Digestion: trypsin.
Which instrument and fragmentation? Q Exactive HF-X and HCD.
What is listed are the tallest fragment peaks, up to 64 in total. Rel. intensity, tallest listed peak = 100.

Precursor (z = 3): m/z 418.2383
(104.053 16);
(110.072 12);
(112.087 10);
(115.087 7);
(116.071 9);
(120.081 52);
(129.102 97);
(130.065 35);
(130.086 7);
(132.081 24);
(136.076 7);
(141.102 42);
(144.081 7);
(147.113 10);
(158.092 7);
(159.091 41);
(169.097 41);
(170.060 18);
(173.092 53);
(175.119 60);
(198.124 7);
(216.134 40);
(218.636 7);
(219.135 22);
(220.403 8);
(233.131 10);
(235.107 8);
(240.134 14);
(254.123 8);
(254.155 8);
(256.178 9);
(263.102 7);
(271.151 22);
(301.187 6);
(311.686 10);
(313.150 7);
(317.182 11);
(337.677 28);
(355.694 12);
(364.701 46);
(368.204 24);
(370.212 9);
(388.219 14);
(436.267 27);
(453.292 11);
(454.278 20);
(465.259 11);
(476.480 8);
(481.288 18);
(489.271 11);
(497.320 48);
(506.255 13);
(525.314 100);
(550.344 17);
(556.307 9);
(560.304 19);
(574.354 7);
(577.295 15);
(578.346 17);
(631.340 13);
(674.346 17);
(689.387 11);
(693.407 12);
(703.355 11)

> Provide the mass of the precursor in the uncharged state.
It is 1251.693 Da, since (m/z − 1.00728) × 3 gives that value.

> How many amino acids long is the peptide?
Its length is 13 residues.

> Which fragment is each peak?
173.09 is y2 +PG | 301.19 is y3 +K | 388.22 is y4 +S | 489.27 is y5 +T | 560.30 is y6 +A | 631.34 is y7 +A | 364.70 is y8(2+) +P | 256.18 is b2 +RV | 454.28 is b4 +PT | 525.31 is b5 +A | 311.69 is b6(2+) +P | 693.41 is b7 +A | 370.21 is y4-H2O | 355.69 is y8-H2O(2+) | 120.08 is b2-NH3(2+) | 436.27 is b4-H2O | 218.64 is b4-H2O(2+) | 254.16 is b5-H2O(2+) | 497.32 is a5 | 240.13 is int APA | 317.18 is int TSK | 556.31 is int PAATSK | 112.09 is immonium R-NH3

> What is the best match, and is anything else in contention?
RVPTAPAATSKPG (99%)

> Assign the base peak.
At m/z 525.314 the ion is b5, which denotes the first 5 residues (RVPTA), charge 1+.

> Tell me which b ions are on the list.
b2, b4, b5, b6 and b7.

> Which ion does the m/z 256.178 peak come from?
That peak, m/z 256.178, is b2: the first 2 residues (RV), charge 1+.